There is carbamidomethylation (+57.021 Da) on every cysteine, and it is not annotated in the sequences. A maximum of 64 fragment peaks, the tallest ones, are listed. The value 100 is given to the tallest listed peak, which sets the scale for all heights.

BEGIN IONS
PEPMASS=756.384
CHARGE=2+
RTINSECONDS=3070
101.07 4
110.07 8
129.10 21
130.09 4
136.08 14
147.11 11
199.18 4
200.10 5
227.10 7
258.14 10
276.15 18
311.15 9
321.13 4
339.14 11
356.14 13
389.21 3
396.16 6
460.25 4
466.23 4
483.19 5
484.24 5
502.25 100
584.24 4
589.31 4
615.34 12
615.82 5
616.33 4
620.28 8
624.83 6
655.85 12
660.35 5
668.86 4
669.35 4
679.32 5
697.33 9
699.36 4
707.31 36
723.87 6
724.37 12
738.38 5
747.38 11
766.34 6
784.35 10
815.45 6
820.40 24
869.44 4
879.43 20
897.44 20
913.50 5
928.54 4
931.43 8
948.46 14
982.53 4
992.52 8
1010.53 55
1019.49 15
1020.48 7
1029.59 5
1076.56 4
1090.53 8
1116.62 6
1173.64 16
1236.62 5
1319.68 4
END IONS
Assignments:
Imm-H	110.07
y1-H2O	129.10
y1-NH3	130.09
y1	147.11
int(PE)	227.10
y2-H2O	258.14
y2	276.15
a4	311.15
b4-H2O	321.13
b4	339.14
int(PEE)	356.14
b5	396.16
b6	483.19
y4-H2O	484.24
y4	502.25
b7	584.24
y5	615.34
y12(2+)	655.85
b8-H2O	679.32
b8	697.33
y13(2+)	699.36
p-H2O(2+)	747.38
b9-H2O	766.34
y7	815.45
a10	869.44
b10-H2O	879.43
b10	897.44
y8	928.54
a11	982.53
b11-H2O	992.52
b11	1010.53
y9	1029.59
y10	1116.62
y11	1173.64
b13	1236.62
Matches:
- GGSHGSTLSIIPEEK, probable
Molecular formula: C64H106N18O24
Explained intensity: 66%
Cleavages seen: 11 of 14
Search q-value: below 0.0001

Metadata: The study asks how gut Bacteroides and Parabacteroides hosts adapt to persistent phage infection (crAss-like and other phages), allowing phage and host to coexist. Four phage-host pairs were serially co-cultured with phage, or without phage as controls, for 5 days in FAB medium, with 4 biological replicates each. Cell pellets and culture supernatants were collected at mid-log phase on day 5 for proteomics. Proteins were proteolysed with trypsin. MS instrument: Orbitrap Exploris 480 | fragmentation: HCD.